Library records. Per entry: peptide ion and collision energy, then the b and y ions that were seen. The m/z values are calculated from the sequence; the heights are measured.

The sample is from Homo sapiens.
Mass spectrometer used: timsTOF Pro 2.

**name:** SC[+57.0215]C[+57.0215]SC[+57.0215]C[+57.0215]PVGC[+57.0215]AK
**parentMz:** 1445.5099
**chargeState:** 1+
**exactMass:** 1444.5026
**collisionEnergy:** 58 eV
mz|Abundance (%)|Annotation
435.20|56.2|y4
631.32|100.0|y6
1011.32|61.4|b8
1068.34|21.1|b9
1198.45|43.8|y10
1299.40|91.2|b11

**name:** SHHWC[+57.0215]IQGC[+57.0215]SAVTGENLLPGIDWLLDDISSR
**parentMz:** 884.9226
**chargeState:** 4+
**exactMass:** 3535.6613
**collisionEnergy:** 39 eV
mz|Abundance (%)|Annotation
462.27|20.0|y4
503.72|20.0|b8++
577.29|34.5|y5
583.73|37.3|b9++
627.25|39.1|b10++
662.77|46.4|b11++
692.32|100.0|y6
695.35|46.4|y12++
712.30|37.3|b12++
743.88|9.1|y13++
805.41|22.7|y7
821.35|50.0|b6
855.86|56.3|b15++
912.88|28.2|b16++
918.49|21.8|y8
969.42|18.2|b17++
1074.49|18.2|b19++
1104.57|14.6|y9
1217.06|36.4|b22++
1310.10|34.5|b23++
1423.60|9.1|b12
1486.75|56.3|y13

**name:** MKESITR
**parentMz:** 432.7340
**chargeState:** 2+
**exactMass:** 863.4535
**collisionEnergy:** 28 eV
mz|Abundance (%)|Annotation
260.14|4.3|b2
276.17|4.5|y2
389.19|13.3|b3
389.25|10.6|y3
476.28|12.3|y4
589.30|7.2|b5
605.33|100.0|y5
733.42|24.0|y6

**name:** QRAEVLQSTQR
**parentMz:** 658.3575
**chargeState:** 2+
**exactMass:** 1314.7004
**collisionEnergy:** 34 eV
mz|Abundance (%)|Annotation
303.18|9.9|y2
356.20|21.6|b3
404.23|27.0|y3
485.25|36.0|b4
491.26|37.8|y4
584.32|100.0|b5
619.32|26.1|y5
697.40|45.9|b6
732.40|9.0|y6
825.46|12.6|b7
831.47|43.2|y7
960.51|24.3|y8
1013.54|25.2|b9
1031.55|11.7|y9

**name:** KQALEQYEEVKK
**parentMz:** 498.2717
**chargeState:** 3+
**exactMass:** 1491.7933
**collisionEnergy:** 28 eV
mz|Abundance (%)|Annotation
257.16|20.1|b2
275.21|35.3|y2
328.20|50.6|b3
349.70|13.2|b6++
374.28|69.1|y3
398.22|7.5|y6++
431.23|30.5|b7++
441.28|81.2|b4
462.25|15.0|y7++
503.32|100.0|y4
526.77|9.3|y8++
560.27|13.8|b9++
570.32|89.2|b5
583.31|29.6|y9++
618.83|9.0|y10++
632.36|93.4|y5
673.85|21.6|b11++
682.86|13.2|y11++
698.38|88.9|b6
795.42|70.1|y6
861.45|16.2|b7
923.48|6.0|y7
990.49|18.6|b8
1052.53|15.9|y8
1119.53|3.3|b9
1165.61|18.9|y9
1236.65|12.0|y10

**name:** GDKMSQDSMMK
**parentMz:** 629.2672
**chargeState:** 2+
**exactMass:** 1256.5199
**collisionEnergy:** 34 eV
mz|Abundance (%)|Annotation
278.15|30.3|y2
301.15|76.3|b3
432.19|97.4|b4
496.23|92.1|y4
611.25|36.8|y5
826.34|100.0|y7
849.34|92.1|b8
957.38|18.4|y8

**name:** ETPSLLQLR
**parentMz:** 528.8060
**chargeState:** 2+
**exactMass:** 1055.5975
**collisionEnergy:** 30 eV
mz|Abundance (%)|Annotation
416.26|48.6|y3
529.35|100.0|y4
641.35|70.1|b6
642.43|52.3|y5
729.46|31.8|y6
826.51|51.4|y7

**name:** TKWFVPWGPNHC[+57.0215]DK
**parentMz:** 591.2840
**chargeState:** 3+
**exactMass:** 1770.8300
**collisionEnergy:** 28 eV
mz|Abundance (%)|Annotation
416.23|43.3|b3
555.74|100.0|y9++
662.37|33.3|b5
678.81|10.0|y11++
770.33|20.0|y6
827.35|25.8|y7
1110.48|38.3|y9

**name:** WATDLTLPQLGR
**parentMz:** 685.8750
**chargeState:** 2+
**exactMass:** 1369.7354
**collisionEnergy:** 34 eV
mz|Abundance (%)|Annotation
258.12|18.7|b2
359.17|19.2|b3
474.20|5.1|b4
570.34|100.0|y5
683.42|23.7|y6
784.47|22.2|y7
897.55|14.1|y8
1012.58|5.6|y9
1113.63|12.6|y10
1139.61|27.8|b10
1184.66|20.2|y11

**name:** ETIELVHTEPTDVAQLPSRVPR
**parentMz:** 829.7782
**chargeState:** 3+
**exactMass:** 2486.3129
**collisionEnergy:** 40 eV
mz|Abundance (%)|Annotation
231.10|49.6|b2
344.18|100.0|b3
356.22|18.3|y6++
473.22|80.0|b4
476.79|35.6|y8++
512.31|56.5|y9++
561.84|46.1|y10++
575.29|11.3|b10++
586.31|46.9|b5
685.38|20.9|b6
711.43|9.6|y6
718.40|58.3|y13++
768.38|49.6|b14++
822.44|20.9|b7
833.45|8.7|y15++
901.98|54.8|y16++
923.48|67.8|b8
951.51|22.6|y17++
1008.06|8.7|y18++
1072.58|58.3|y19++
1122.67|22.6|y10
1129.12|8.7|y20++
1365.65|49.6|b12

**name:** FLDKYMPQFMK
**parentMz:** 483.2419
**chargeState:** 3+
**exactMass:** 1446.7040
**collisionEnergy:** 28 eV
mz|Abundance (%)|Annotation
278.15|35.8|y2
425.22|51.6|y3
553.28|12.6|y4
650.33|100.0|y5
651.31|60.0|b10++
667.34|69.5|b5
781.37|25.3|y6
944.44|11.6|y7
1187.56|12.6|y9